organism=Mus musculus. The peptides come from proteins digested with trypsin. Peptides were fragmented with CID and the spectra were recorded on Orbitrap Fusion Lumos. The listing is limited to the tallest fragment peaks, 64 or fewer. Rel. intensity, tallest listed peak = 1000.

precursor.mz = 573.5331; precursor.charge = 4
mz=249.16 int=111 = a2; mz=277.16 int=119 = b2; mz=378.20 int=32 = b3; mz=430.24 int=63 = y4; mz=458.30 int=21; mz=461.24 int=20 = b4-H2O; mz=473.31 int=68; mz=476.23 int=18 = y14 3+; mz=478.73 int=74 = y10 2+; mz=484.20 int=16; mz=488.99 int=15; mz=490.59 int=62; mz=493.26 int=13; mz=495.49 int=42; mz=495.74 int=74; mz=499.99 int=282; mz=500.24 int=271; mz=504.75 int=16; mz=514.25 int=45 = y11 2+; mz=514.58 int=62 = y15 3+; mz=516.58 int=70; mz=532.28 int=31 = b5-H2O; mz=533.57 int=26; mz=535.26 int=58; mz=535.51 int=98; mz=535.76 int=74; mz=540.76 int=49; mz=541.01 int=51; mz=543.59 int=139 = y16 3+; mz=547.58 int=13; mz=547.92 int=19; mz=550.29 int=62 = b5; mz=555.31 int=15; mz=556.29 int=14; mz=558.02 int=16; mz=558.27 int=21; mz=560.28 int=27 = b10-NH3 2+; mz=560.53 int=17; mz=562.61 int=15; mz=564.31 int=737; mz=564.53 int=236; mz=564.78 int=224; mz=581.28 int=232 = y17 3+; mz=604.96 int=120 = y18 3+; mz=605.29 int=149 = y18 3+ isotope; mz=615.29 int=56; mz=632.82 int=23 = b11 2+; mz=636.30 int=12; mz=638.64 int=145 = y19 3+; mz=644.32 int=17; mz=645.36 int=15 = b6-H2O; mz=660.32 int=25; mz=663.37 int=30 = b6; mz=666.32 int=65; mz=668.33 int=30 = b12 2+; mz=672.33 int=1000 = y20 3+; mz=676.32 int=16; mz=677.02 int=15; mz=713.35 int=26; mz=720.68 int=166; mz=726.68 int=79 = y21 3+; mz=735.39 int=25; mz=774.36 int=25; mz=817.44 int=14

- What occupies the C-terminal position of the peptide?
  R, that is, arginine.

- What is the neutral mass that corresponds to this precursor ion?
  2290.103 Da, obtained as 4 × (m/z − 1.00728).

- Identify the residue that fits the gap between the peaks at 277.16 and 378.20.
  The observed gap, 101.04, agrees with the residue mass of threonine (T), 101.05.

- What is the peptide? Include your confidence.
  1. IYTTALSDRDQAGSSTGHPASR, secure

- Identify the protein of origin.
  E3 ubiquitin-protein ligase MYCBP2 (Mycbp2, Q7TPH6), residues 80 to 101.

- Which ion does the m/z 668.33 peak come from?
  The ion observed at m/z 668.33 is b12 2+. It represents the first 12 residues (IYTTALSDRDQA), charge 2+.

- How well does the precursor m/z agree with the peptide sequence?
  Computed m/z 573.5307, giving +4.1 ppm error.